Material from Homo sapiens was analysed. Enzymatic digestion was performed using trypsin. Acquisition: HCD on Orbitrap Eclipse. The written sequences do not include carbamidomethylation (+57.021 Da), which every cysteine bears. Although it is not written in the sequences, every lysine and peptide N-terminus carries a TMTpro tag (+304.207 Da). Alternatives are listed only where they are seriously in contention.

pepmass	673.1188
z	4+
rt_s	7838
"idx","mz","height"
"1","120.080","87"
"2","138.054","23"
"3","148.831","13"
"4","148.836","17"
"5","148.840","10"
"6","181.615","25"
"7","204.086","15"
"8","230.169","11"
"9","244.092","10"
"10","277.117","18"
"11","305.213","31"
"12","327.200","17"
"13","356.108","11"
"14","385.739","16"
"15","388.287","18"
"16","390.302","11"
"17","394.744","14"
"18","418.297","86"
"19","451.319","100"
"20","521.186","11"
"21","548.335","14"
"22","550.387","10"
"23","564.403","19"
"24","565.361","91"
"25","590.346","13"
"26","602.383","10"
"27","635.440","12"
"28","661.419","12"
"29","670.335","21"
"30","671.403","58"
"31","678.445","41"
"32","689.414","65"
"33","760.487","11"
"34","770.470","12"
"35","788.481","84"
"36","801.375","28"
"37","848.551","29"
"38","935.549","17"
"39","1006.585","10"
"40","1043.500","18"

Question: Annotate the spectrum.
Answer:
immonium F: 120.080
internal EF: 277.117
tag ion: 305.213
a1: 390.302
b1: 418.297
y1: 451.319
internal FEED: 521.186
y2-NH3: 548.335
y2: 565.361
b3: 602.383
y3-NH3: 661.419
b4-H2O: 671.403
y3: 678.445
b4: 689.414
a5: 760.487
b5-H2O: 770.470
b5: 788.481
y5: 848.551
b6: 935.549
b7: 1006.585

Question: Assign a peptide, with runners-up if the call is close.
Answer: LPSSVFASEFEEDVGLLNK
Confidence: 99%

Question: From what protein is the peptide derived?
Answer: Protein LTV1 homolog (LTV1, Q96GA3), residues 109 to 127.